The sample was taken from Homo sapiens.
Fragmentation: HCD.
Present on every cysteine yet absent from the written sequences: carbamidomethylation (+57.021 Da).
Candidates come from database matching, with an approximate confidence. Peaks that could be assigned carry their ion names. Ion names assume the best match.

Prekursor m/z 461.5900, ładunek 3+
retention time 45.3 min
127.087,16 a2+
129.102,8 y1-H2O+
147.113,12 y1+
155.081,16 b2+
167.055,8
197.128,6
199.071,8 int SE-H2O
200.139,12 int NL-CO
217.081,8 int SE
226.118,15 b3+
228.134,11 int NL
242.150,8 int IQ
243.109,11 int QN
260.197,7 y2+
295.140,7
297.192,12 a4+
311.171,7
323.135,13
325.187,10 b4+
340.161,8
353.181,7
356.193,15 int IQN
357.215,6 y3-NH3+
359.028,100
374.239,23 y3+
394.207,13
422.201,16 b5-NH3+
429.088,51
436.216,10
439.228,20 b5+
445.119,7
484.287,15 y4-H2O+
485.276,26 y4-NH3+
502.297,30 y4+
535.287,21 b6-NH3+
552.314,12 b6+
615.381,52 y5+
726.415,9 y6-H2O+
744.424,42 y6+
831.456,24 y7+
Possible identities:
1. GPAVNLSEIQNIK (prob. 0.99)
Modified residues: none
Elemental formula: C60H103N17O20
Mass error: -6.0 ppm
Bond coverage: 11 of 12
Organism: Homo sapiens
Precursor neutral mass: 1381.748 Da
Order taken from the database: G1-P2